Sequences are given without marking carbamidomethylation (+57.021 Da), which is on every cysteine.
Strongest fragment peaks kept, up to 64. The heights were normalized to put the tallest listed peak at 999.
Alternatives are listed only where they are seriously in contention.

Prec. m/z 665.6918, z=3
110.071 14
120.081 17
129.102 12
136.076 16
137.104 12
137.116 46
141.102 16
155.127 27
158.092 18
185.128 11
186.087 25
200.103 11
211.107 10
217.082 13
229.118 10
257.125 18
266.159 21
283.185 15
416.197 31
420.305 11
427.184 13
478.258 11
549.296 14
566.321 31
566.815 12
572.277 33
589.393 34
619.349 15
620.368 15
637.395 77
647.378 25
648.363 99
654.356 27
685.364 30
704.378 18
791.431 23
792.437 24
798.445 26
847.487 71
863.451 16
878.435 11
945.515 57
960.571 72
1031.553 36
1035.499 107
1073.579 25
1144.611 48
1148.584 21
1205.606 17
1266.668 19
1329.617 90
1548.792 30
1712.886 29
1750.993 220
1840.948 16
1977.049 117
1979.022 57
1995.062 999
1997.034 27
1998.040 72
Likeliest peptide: EDLR(+10)LPEGDLGK(+8)EIEQK(+8)
Assignment confidence: high, 99%
Close rivals: none in contention
PTMs: a heavy SILAC label on R4, a heavy SILAC label on K12 and a heavy SILAC label on K17
Mass error: +0.3 ppm
Intensity explained: 57%
Bonds covered: 8 of 16
Precursor neutral mass: 1994.054 Da
Peak identities: 1995.06 prec+ | 1750.99 y15+ | 1035.50 b9+ | 960.57 y8+ | 847.49 y7+ | 137.12 y1-H2O+ | 1712.89 b15+ | 155.13 y1+ | 654.36 y5+ | 1148.58 b10+ | 266.16 y2-NH3+ | 1205.61 b11+ | 863.45 b7+ | 1840.95 b16+ | 619.35 b5-H2O+ | 283.19 y2+ | 217.08 a2+ | 566.82 y10++

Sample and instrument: Material from Homo sapiens was analysed. Sample conditions: strain: Jurkat T cells with heavy-labelled Raji B cells; material: PD-1-OST affinity-purified complexes from cell lysate; extract: Strep-Tactin affinity purification. The protease used was trypsin. The instrument was Orbitrap Fusion Lumos. The software merged each recognised isotope cluster into one peak at charge 1.